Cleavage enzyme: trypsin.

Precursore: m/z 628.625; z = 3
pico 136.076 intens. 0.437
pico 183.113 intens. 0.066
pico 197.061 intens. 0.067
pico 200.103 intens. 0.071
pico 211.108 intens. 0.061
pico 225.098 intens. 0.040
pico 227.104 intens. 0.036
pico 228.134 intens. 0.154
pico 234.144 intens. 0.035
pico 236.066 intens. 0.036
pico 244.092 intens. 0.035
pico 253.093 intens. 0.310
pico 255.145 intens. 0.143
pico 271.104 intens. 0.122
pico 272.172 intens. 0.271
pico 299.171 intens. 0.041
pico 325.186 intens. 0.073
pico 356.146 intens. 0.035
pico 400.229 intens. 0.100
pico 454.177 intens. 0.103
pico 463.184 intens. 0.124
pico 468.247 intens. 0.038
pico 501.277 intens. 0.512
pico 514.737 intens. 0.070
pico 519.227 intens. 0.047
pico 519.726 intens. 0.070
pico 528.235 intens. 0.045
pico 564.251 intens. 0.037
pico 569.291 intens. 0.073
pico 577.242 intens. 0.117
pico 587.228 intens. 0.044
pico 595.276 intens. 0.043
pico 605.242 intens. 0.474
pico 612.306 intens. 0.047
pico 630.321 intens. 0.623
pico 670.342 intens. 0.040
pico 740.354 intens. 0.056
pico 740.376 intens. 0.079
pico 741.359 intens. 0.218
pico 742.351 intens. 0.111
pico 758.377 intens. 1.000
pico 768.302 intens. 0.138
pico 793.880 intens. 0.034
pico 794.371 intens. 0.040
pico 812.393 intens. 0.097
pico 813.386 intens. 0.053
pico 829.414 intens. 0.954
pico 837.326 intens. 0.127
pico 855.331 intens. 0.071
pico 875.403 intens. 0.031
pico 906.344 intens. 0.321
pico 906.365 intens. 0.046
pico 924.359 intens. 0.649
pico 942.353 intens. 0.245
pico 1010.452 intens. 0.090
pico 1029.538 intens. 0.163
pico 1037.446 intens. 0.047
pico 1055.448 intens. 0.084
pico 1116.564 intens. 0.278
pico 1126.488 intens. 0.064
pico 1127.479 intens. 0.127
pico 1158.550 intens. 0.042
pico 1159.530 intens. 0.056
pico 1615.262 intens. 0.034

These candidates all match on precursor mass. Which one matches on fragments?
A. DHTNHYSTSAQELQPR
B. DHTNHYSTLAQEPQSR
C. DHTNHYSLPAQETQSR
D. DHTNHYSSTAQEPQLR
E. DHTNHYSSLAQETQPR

Option E, DHTNHYSSLAQETQPR.

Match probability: 99%
Ions assigned: [(272.172, "y2 +PR"), (400.229, "y3 +Q"), (501.277, "y4 +T"), (630.321, "y5 +E"), (758.377, "y6 +Q"), (829.414, "y7 +A"), (1029.538, "y9 +SL"), (1116.564, "y10 +S"), (253.093, "b2 +DH"), (605.242, "b5 +TNH"), (768.302, "b6 +Y"), (855.331, "b7 +S"), (1055.448, "b9 +SL"), (528.235, "b9^2"), (1126.488, "b10 +A"), (255.145, "y2-NH3"), (612.306, "y5-H2O"), (741.359, "y6-NH3"), (812.393, "y7-NH3"), (587.228, "b5-H2O"), (837.326, "b7-H2O"), (924.359, "b8-H2O"), (1037.446, "b9-H2O"), (519.227, "b9-H2O^2"), (225.098, "a2"), (577.242, "a5"), (200.103, "int(AQ)"), (136.076, "imm. Y")]